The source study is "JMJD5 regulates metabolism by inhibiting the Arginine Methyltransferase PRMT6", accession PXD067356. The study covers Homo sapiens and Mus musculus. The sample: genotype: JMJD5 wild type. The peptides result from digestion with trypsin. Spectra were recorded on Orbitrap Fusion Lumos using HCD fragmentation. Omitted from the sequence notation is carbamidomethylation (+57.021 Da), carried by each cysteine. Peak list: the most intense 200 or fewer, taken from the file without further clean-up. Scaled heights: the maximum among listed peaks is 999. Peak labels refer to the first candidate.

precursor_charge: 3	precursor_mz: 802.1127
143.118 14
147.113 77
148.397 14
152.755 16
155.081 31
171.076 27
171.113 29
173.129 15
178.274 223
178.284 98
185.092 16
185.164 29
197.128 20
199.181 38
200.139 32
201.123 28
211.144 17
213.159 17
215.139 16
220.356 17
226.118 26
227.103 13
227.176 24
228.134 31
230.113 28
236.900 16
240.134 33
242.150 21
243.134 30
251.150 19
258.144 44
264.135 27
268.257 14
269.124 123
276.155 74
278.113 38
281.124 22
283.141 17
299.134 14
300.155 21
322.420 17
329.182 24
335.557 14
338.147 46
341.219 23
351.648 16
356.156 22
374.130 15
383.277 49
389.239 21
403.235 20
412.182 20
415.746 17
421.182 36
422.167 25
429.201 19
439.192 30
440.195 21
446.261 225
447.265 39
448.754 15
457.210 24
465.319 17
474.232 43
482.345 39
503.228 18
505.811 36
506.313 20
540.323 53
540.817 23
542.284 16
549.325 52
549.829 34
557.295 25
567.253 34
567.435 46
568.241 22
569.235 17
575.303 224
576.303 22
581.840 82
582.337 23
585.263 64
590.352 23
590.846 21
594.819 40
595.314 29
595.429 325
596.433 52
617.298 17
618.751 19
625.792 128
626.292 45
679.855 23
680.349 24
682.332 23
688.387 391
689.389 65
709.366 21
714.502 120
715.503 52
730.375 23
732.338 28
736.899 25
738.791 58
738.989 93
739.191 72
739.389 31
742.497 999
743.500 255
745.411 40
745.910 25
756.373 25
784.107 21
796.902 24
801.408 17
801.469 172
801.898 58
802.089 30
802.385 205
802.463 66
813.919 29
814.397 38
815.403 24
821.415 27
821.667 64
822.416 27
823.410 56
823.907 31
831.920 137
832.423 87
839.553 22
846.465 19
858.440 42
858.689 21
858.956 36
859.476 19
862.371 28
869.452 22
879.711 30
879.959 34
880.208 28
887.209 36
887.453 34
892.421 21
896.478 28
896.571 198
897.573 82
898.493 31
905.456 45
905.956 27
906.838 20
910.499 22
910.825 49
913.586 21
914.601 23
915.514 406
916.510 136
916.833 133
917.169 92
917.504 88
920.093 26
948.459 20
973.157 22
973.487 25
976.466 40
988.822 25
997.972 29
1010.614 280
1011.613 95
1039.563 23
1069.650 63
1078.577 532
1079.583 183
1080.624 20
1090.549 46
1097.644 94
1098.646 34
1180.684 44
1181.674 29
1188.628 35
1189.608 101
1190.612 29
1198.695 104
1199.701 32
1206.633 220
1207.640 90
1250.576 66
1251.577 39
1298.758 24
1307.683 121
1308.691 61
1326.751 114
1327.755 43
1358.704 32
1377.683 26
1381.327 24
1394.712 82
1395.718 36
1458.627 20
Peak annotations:
m/z 742.497: b6+
m/z 1078.577: y9+
m/z 915.514: y8+
m/z 688.387: y6+
m/z 595.429: b5+
m/z 1010.614: b9+
m/z 743.500: b6+ isotope
m/z 446.261: y4+
m/z 575.303: y5+
m/z 1206.633: y10+
m/z 896.571: b8+
m/z 1079.583: y9+ isotope
m/z 831.920: y15++
m/z 916.510: y8+ isotope
m/z 269.124: int(PGN)
m/z 1307.683: y11+
m/z 714.502: a6+
m/z 1326.751: b12+
m/z 1198.695: b11+
m/z 1189.608: y10-NH3+
m/z 1011.613: b9+ isotope
m/z 1097.644: b10+
m/z 1207.640: y10+ isotope
m/z 832.423: y15++ isotope
m/z 1394.712: y12+
m/z 897.573: b8+ isotope
m/z 147.113: y1+
m/z 276.155: y2+
m/z 689.389: y6+ isotope
m/z 585.263: int(PGNSTQ)
m/z 1069.650: a10+
m/z 1308.691: y11+ isotope
m/z 823.410: y15-NH3++
m/z 540.323: b10-H2O++
m/z 596.433: b5+ isotope
m/z 549.325: b10++
m/z 715.503: a6+ isotope
m/z 383.277: b3+
m/z 567.435: a5+
m/z 905.456: y16++
m/z 1180.684: b11-H2O+
m/z 258.144: y2-H2O+
m/z 1327.755: b12+ isotope
m/z 594.819: y10-H2O++
m/z 745.411: b13++
m/z 447.265: y4+ isotope
m/z 482.345: b4+
m/z 278.113: int(YN)
m/z 199.181: a2+
m/z 1395.718: y12+ isotope
m/z 505.811: b9++
m/z 1188.628: y10-H2O+
m/z 1098.646: b10+ isotope
m/z 549.829: b10++ isotope
m/z 1199.701: b11+ isotope
m/z 200.139: int(NI-CO)
m/z 898.493: y8-NH3+
m/z 155.081: int(PG)
m/z 228.134: int(NI)
m/z 823.907: y15-NH3++ isotope
m/z 243.134: int(LE)
m/z 171.113: int(GL)
m/z 1190.612: y10-NH3+ isotope
m/z 185.164: int(VL-CO)
m/z 230.113: int(TQ)
m/z 905.956: y16++ isotope
m/z 1377.683: y12-NH3+
m/z 736.899: b13-NH3++
m/z 557.295: y5-H2O+
m/z 745.910: b13++ isotope
m/z 227.176: b2+
m/z 1298.758: a12+
m/z 540.817: b10-NH3++
m/z 341.219: int(NIL)
m/z 839.553: b7+
m/z 356.156: int(PGNS)
m/z 576.303: y5+ isotope
m/z 300.155: int(LEG)
m/z 590.846: b11-H2O++
m/z 389.239: y3+
m/z 506.313: b9++ isotope
m/z 1080.624: b10-NH3+
m/z 429.201: int(EGLE)
m/z 465.319: b4-NH3+
m/z 213.159: int(VL)
m/z 215.139: int(LE-CO)
m/z 143.118: int(GL-CO)
Proposed peptides:
1) IIRVLFPGNSTQYNILEGLEK (prob. 99%)
Modifications: none; Molecular formula: C110H178N28O32; Monoisotopic mass: 2403.3162 Da; Share of listed intensity explained: 66%; Backbone bonds with an ion: 18 of 20; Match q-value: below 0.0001; Measured neutral mass: 2403.316 Da